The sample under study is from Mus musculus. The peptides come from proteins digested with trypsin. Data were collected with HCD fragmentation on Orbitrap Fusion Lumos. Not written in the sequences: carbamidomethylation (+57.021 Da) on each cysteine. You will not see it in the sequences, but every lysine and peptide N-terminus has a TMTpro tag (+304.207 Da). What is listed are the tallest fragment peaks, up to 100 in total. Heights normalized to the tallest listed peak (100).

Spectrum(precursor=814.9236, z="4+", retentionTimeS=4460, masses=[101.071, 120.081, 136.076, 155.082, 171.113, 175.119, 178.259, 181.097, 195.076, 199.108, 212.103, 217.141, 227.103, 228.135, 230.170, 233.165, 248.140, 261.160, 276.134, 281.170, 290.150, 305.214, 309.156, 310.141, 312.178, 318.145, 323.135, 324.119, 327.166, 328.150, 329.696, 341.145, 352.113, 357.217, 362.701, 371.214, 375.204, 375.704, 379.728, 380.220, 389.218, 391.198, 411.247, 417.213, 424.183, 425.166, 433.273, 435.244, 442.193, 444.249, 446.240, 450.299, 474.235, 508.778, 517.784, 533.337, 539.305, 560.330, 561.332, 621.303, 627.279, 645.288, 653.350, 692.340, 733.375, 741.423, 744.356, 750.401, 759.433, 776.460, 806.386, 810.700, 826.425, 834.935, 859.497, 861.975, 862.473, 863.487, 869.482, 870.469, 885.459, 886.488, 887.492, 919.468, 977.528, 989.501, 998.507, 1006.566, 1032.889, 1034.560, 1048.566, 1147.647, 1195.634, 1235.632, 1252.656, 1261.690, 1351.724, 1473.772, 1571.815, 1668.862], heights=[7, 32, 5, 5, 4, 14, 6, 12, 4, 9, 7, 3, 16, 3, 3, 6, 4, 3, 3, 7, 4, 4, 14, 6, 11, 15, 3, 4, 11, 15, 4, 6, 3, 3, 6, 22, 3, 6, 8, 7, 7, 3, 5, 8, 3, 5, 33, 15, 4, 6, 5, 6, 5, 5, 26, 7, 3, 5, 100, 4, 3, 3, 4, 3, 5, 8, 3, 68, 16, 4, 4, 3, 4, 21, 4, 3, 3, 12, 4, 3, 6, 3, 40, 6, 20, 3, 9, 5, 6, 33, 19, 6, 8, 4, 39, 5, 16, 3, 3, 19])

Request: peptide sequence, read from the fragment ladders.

Precursor at m/z 814.9236 and 4+, hence neutral mass 3255.665 Da.

In the y series, reading runs from the C-terminus and begins at water plus a proton (19.018):
y1 175.119: +156.101 = R
y2 312.178: +137.059 = H
y3 411.247: +99.069 = V
y4 539.305: +128.058 = Q
y5 653.350: +114.045 = N
y6 750.401: +97.051 = P
y7 863.487: +113.086 = L/I
y8 977.528: +114.041 = N
y9 1048.566: +71.038 = A
y10 1195.634: +147.068 = F
y11 1252.656: +57.022 = G
y12 1351.724: +99.068 = V
y14 1571.815: +220.091 = a gap that could be G + Y
y15 1668.862: +97.047 = P
End of the y ladder to MH+: 1587.81 = a gap of unknown composition

b ladder, read from the N-terminal end, beginning with a proton (1.007):
b1 433.273: +432.266 = Q with the terminal +304.21
b2 561.332: +128.059 = Q
b4 759.433: +198.101 = a gap that could be P + T
b5 887.492: +128.059 = Q
b6 1034.560: +147.068 = F
b7 1147.647: +113.087 = L/I
b8 1261.690: +114.043 = N

Joining the ladders at b 1261.690 and y 1668.862: 327.13 = a gap of unknown composition

Together the steps give QQ[gap 198.101]QFLN[gap 327.13]P[gap 220.091]VGFANLPNQVHR, with each open stretch written as its mass. Any L could be I.

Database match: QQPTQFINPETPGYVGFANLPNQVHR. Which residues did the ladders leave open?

- PT: calculated 198.100, observed 198.101
- PET: calculated 327.143, observed 327.13
- GY: calculated 220.085, observed 220.091
Whole peptide: calculated 3255.675 Da, measured 3255.665.

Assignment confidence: 99%
Interpreted peaks:
b2	561.33
y6	750.40
b5	887.49
y11	1252.66
b6	1034.56
b1	433.27
immonium F	120.08
y15 2+	834.94
y8	977.53
y9	1048.57
y15	1668.86
y12	1351.72
int PE	227.10
b4	759.43
int PET	328.15
int PGY	318.15
y1	175.12
int QPT-H2O	309.16
int PT-H2O	181.10
y7	863.49
int QPT	327.17
y2	312.18
int PT	199.11
y18 2+	998.51
b4-H2O	741.42
y10	1195.63
int PGYV	417.21
int QFI	389.22
a2	533.34
int NP	212.10
immonium Q	101.07
int FI-CO	233.17
y16 2+	885.46
b7	1147.65
y6 2+	375.70
int NPE	341.15
int PET-H2O	310.14
y6-NH3	733.38
b8	1261.69
int PG	155.08
int PTQF	474.24
y3	411.25
immonium Y	136.08
a6	1006.57
int FANL	446.24
y15-NH3 2+	826.43
a5	859.50
int NPET	442.19
b5-H2O	869.48
y5	653.35
y11-NH3	1235.63
intact tag	305.21
int QF-CO	248.14
int PGYVGF	621.30
int PT-CO	171.11
y18-H2O 2+	989.50
y4	539.31
y14	1571.82
int PETPGY	645.29
int QF	276.13
int FI	261.16
int IN	228.14
int FIN	375.20
int NPE-H2O	323.14
b5-NH3	870.47